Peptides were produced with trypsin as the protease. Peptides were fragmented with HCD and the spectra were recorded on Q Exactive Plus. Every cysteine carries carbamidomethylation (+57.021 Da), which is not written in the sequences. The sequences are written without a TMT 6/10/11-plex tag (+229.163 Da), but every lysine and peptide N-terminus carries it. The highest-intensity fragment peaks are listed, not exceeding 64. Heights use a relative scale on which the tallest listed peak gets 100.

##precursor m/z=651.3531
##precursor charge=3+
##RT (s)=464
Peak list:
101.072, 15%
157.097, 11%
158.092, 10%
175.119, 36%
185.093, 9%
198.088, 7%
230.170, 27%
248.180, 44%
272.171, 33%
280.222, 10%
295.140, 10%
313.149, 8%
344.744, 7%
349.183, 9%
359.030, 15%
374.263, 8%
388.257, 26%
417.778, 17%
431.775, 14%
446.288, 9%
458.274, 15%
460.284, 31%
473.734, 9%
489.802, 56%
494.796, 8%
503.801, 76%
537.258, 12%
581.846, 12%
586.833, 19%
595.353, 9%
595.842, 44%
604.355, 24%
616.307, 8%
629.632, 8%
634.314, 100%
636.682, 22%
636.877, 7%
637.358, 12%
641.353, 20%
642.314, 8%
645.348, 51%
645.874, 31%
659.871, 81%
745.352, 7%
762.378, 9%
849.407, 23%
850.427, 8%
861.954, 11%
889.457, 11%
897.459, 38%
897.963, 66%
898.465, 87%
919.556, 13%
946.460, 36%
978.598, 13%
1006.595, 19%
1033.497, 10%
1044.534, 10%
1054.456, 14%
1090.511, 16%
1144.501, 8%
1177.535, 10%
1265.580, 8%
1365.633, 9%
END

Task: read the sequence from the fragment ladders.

The precursor ion at m/z 651.3531 carries charge 3+, so its neutral mass is 1951.037 Da.

We read the y series from the C-terminus, starting from water plus a proton (19.018):
y1 175.119: +156.101 = R
y3 349.183: +174.064 = maybe S + S
y5 537.258: +188.075 = a gap that could be G + M, or S + T
y6 634.314: +97.056 = P
y7 762.378: +128.064 = Q
y8 849.407: +87.029 = S
y9 946.460: +97.053 = P
y10 1033.497: +87.037 = S
y11 1090.511: +57.014 = G
y12 1177.535: +87.024 = S
y14 1365.633: +188.098 = a gap that could be S + T
Delta mass, final y ion to intact peptide (MH+): 586.41 = K(+229.16) with the terminal +229.16

b ladder, read from the N-terminal end, beginning with a proton (1.007):
b ion 919.556: +918.549 = an unread stretch
b ion 1006.595: +87.039 = S

Reading, N- to C-terminus: K<188.098>SGSPSQP<188.075><174.064>R (unresolved stretches are given as masses).

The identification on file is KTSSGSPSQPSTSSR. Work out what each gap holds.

The gap of 188.098 is TS, calculated 188.080.
The gap of 188.075 is ST, calculated 188.080.
The gap of 174.064 is SS, calculated 174.064.
The peptide's calculated mass is 1951.038 Da.

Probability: 99%
Ions assigned: 634.314 y6, 659.871 b9++, 503.801 b6++, 645.348 prec-H2O+++, 595.842 b8++, 175.119 y1, 946.460 y9, 460.284 b5++, 230.170 tag ion, 388.257 b3++, 849.407 y8, 1006.595 b6, 586.833 b8-H2O++, 1090.511 y11, 101.072 imm(Q), 431.775 b4++, 919.556 b5, 978.598 a6, 537.258 y5, 157.097 int. SP-CO, 1033.497 y10, 1177.535 y12, 158.092 y1-NH3, 295.140 int. PSQ-H2O, 185.093 int. SP, 762.378 y7, 349.183 y3, 1365.633 y14, 473.734 y9++, 494.796 b6-H2O++, 313.149 int. PSQ, 616.307 y6-H2O, 745.352 y7-NH3, 344.744 b2++